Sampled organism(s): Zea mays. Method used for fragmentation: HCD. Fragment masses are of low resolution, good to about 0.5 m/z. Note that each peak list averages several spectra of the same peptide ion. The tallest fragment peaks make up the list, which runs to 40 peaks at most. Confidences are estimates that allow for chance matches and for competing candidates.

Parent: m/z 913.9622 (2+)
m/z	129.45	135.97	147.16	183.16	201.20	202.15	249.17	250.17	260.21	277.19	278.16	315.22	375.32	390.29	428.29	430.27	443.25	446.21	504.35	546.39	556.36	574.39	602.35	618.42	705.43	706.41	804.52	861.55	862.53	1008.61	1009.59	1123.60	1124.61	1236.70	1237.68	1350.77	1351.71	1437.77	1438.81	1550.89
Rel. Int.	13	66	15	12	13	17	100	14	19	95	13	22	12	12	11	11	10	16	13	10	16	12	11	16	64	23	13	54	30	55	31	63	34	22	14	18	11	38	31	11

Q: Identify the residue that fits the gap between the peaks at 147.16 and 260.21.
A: The distance between the peaks is 113.05, which fits the residue mass of leucine or isoleucine (L/I), 113.08.

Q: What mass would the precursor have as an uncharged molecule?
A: Taking the proton mass 1.00728 off the m/z and then multiplying by 2 gives 1825.910 Da.

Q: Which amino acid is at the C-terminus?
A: Residue: lysine (K).

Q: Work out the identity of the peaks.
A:
135.97: Imm-Y
147.16: y1
249.17: a2
260.21: y2
277.19: b2
375.32: y3
390.29: b3
504.35: y4
574.39: b5-NH3
618.42: y5
705.43: y6
706.41: y6 isotope
804.52: y7
861.55: y8
862.53: y8 isotope
1008.61: y9
1009.59: y9 isotope
1123.60: y10
1124.61: y10 isotope
1236.70: y11
1237.68: y11 isotope
1350.77: y12
1351.71: y12 isotope
1437.77: y13
1438.81: y13 isotope
1550.89: y14

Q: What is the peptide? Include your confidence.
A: LYISNLDFGVSNEDIK, 0.99

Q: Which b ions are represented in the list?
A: b2 and b3.

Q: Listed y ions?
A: y1, y2, y3, y4, y5, y6, y7, y8, y9, y10, y11, y12, y13 and y14.

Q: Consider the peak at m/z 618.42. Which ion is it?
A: Assignment for m/z 618.42: y5, i.e. the last 5 residues (NEDIK), charge 1+.